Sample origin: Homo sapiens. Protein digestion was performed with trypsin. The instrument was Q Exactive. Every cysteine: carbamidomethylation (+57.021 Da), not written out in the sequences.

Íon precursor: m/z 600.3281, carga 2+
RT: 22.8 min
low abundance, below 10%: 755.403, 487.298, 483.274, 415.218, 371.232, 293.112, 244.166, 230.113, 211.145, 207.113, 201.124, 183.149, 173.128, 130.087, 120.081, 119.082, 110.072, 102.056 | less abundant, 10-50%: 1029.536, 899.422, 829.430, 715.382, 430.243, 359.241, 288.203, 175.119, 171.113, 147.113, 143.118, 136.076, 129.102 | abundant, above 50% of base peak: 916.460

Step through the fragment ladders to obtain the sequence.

The neutral mass is 1198.642 Da for the 2+ precursor at m/z 600.3281.

y series from the C-terminal end, starting value H2O + H+ (19.018):
y1 175.119: +156.101 = R
y2 288.203: +113.084 = L/I
y3 359.241: +71.038 = A
y4 487.298: +128.057 = Q
y6 715.382: +228.084 = tentatively M + P, or N + N, order unknown
y7 829.430: +114.048 = N
y8 916.460: +87.030 = S
y9 1029.536: +113.076 = L/I
Last y -> MH+ (whole peptide): 170.11 = tentatively A + V, or G + L/I, order unknown

Starting from a proton (1.007), the b series reads from the N-terminus:
b2 171.113: +170.106 = tentatively A + V, or G + L/I, order unknown
b4 371.232: +200.119 = tentatively L/I + S, or T + V, order unknown

Sequence with mass gaps: <gap 170.106>LSN<gap 228.084>QALR. L = Leu or Ile.

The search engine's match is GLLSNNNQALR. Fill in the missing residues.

GL weighs 170.106, for the gap of 170.106.
NN weighs 228.086, for the gap of 228.084.
Calculated mass 1198.642 Da; observed 1198.642 Da.

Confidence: 0.99
Peaks accounted for: 916.460: y8, 143.118: a2, 175.119: y1, 171.113: b2, 829.430: y7, 715.382: y6, 359.241: y3, 1029.536: y9, 288.203: y2, 201.124: internal-LS, 487.298: y4, 173.128: internal-LS-CO, 415.218: y7^2, 371.232: b4